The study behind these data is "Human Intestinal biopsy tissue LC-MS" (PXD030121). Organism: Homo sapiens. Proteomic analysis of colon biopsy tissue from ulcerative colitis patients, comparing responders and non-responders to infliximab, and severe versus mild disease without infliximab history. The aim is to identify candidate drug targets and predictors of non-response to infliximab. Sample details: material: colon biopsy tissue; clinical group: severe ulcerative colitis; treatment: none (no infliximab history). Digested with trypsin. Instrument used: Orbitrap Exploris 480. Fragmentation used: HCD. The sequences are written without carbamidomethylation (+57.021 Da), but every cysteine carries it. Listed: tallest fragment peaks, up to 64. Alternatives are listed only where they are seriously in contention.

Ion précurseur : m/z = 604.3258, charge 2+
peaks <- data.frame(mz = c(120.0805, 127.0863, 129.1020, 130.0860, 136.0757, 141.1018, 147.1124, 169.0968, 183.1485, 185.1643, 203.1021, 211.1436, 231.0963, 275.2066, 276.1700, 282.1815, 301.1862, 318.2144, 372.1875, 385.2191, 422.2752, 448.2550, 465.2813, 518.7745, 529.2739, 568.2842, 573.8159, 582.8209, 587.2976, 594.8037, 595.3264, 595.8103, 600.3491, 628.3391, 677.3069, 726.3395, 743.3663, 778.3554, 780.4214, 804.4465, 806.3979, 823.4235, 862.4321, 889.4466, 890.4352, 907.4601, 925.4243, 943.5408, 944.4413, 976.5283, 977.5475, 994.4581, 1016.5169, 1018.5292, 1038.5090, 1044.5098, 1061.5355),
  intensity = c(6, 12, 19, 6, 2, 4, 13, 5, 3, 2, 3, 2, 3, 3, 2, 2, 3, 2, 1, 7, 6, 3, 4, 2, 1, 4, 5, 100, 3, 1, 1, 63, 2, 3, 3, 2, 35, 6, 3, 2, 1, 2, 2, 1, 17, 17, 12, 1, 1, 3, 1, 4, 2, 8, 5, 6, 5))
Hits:
- RLDGSVDFK(+43.01)K [strong]
Elemental formula: C52H86N16O17; Calculated monoisotopic mass: 1206.6357 Da; Mass error: +1.1 ppm; Bonds covered: 6 of 9; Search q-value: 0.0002; Taxon: Homo sapiens; Measured neutral mass: 1206.637 Da; Residues whose order the peaks leave open: R1-D3, G4-S5
Peak assignments:
ion	m/z
y1 +K	147.1124
y2 +K(+43.01)	318.2144
y3 +F	465.2813
y7	823.4235
b3 +RLD	385.2191
b5 +GS	529.2739
b6 +V	628.3391
b7 +D	743.3663
b7^2	372.1875
b8 +F	890.4352
b9 +K(+43.01)	1061.5355
y1-18	129.1020
y1-17	130.0860
y2-17	301.1862
y3-17	448.2550
y7-17	806.3979
b7-17	726.3395
b9-17	1044.5098
a6	600.3491
prec-17^2	595.8103
imm. F	120.0805